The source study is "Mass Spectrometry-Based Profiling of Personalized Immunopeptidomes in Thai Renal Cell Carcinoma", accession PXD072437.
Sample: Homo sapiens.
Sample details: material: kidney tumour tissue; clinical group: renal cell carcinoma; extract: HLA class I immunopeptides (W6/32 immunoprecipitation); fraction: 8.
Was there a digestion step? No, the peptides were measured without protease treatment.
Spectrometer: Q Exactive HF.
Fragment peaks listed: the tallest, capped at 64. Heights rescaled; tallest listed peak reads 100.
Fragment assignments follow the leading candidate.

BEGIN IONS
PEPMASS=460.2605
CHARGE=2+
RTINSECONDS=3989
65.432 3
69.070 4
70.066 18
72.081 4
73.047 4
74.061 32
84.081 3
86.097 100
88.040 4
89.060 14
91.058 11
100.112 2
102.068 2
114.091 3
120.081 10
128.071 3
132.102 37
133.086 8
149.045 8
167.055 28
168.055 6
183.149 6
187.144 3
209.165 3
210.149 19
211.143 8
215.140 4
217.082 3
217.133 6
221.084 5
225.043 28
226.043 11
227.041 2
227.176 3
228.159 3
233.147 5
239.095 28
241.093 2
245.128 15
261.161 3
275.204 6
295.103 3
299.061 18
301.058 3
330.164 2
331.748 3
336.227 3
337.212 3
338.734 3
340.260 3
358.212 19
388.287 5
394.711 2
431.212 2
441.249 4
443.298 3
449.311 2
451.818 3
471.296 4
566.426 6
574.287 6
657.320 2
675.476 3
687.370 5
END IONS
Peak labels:
| m/z | ion |
|---|---|
| 132.102 | y1 +I |
| 233.147 | y2 +T |
| 211.143 | b2 +LP |
| 358.212 | b3 +F |
| 471.296 | b4 +L |
| 687.370 | b6 +TD |
| 114.091 | y1-H2O |
| 215.140 | y2-H2O |
| 330.164 | y3-H2O |
| 431.212 | y4-H2O |
| 183.149 | a2 |
| 443.298 | a4 |
| 574.287 | internal PFLTD |
| 70.066 | P immonium |
| 74.061 | T immonium |
| 86.097 | L/I immonium |
| 88.040 | D immonium |
| 120.081 | F immonium |
Peptide candidates:
- LPFLTDTI - secure
Elemental formula: C44H70N8O13
Theoretical neutral mass: 918.5062 Da
Error: +0.2 ppm
Cleavages seen: 5 of 7
Observed mass: 918.506 Da